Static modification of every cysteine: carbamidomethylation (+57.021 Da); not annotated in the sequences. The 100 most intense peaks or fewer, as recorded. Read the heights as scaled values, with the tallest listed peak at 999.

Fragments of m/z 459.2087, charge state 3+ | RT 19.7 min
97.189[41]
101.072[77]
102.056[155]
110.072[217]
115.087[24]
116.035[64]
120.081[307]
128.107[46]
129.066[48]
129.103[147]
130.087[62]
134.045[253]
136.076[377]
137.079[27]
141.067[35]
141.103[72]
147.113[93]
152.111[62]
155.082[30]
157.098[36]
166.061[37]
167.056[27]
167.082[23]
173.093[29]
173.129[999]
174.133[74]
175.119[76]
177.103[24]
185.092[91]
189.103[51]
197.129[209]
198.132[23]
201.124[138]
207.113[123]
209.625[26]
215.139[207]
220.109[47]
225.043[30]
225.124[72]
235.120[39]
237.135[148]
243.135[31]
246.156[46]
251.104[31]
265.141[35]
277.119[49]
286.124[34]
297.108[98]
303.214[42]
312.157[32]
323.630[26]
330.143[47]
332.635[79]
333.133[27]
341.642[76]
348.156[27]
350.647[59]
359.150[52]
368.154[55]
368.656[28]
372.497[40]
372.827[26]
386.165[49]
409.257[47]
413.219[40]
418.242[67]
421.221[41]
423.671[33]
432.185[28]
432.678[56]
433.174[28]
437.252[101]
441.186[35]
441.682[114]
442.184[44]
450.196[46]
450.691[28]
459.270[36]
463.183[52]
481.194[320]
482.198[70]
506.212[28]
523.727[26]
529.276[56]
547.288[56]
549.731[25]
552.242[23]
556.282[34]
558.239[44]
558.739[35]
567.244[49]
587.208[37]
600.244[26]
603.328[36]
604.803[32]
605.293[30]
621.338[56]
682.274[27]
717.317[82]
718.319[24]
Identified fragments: y1 +K (147.113), y2 +R (303.214), y2++ (152.111), y3 +D (418.242), y3++ (209.625), y4++ +E(+23.96) (286.124), y5++ +E (350.647), y6++ +A (386.165), y7++ +Q (450.196), y8++ +F (523.727), y9++ +S (567.244), b2 +EL (243.135), b5 +SFQ (605.293), y1-H2O (129.103), y1-NH3 (130.087), y4-H2O++ (277.119), y5-H2O (682.274), y5-H2O++ (341.642), y7-H2O++ (441.186), y7-NH3++ (441.682), y9-H2O++ (558.239), b2-H2O (225.124), b3-H2O (312.157), a1 (102.056), a2 (215.139), immonium Q (101.072), immonium F (120.081), y7-NH3++ iso1 (442.184), y9-H2O++ iso1 (558.739)
Interpretation: ELSFQAEEDRK plus an aluminium ion in place of three protons (+23.958 Da), site not determined (fairly confident, 90%)
Observed mass: 1374.604 Da

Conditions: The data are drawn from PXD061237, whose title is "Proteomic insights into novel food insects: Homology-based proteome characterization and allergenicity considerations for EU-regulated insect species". Sample conditions: material: dried whole insect powder. The proteins underwent trypsin digestion. Note that the instrument was Q Exactive HF.